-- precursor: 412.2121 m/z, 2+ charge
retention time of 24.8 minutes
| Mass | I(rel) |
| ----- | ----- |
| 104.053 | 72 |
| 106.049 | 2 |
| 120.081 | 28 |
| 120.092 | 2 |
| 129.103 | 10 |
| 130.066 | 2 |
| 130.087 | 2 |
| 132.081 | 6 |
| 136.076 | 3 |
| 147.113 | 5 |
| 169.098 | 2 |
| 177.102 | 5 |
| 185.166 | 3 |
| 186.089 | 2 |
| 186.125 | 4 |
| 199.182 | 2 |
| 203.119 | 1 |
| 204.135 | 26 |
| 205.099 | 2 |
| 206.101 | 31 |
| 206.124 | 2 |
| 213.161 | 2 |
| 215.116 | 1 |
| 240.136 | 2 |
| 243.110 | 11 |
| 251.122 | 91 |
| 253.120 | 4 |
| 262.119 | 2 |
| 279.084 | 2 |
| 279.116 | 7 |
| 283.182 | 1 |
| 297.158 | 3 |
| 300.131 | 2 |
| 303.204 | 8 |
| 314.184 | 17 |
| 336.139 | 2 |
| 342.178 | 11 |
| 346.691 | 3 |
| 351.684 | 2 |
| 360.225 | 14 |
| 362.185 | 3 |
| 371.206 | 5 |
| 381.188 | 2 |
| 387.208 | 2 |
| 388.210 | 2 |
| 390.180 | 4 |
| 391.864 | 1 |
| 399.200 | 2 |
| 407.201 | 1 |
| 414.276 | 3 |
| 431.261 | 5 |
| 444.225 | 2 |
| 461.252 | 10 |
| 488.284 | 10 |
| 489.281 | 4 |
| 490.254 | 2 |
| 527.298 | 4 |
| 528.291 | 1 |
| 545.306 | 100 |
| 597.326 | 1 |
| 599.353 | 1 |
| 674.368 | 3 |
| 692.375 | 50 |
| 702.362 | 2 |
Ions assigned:
M immonium 104.05
F immonium 120.08
y1-H2O 129.10
y1-NH3 130.09
y1 147.11
internal FG-CO 177.10
internal GGA 186.09
y2-H2O 186.13
y2 204.14
internal FG 205.10
internal GGAG 243.11
a2 251.12
internal FGG 262.12
b2 279.12
y3 303.20
b3 336.14
y8^2 346.69
y4 360.23
y5 431.26
y6 488.28
y7 545.31
y8 692.38
Peptide candidates:
#1 MFGGAGVGK	99%
Mods: none
Elemental formula: C36H58N10O10S
Monoisotopic mass: 822.4058 Da
Intensity explained: 75%
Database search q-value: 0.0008
Precursor neutral mass: 822.410 Da
Peptide ends: one end was not made by the enzyme

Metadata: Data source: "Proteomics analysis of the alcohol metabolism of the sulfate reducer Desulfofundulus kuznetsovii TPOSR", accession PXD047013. The sample material stems from Desulfofundulus sp. TPOSR. Peptides were produced with trypsin as the protease. Mass spectrometer Orbitrap Exploris 480, fragmentation HCD.